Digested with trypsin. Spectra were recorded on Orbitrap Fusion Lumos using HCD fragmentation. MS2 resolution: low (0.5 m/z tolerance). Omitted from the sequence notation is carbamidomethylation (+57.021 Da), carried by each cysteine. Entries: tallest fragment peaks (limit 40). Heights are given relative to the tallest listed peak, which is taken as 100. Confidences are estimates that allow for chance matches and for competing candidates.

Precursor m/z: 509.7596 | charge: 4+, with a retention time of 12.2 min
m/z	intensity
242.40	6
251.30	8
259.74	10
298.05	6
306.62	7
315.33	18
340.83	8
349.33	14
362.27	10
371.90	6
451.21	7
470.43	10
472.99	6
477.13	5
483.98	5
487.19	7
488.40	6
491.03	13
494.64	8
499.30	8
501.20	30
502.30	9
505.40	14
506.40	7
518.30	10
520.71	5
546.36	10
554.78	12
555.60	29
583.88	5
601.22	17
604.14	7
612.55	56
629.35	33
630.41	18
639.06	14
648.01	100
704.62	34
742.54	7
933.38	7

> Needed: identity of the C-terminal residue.
That is lysine (K).

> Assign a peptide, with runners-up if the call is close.
SREQQLADQSRPYDSKK (very high)

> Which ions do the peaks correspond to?
y_3+	362.27
y_4+	477.13
y_8++	491.03
y_9++	554.78
y_10++	612.55
y_11++	648.01
y_12++	704.62
b_4+	501.20
b_4++	251.30
b_5+	629.35
b_5++	315.33
b_6+	742.54
b_6++	371.90
y_11-H2O++	639.06
p-H2O++++	505.40
b_4+ M+1	502.30
b_5+ M+1	630.41

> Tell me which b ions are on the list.
b4, b5 and b6.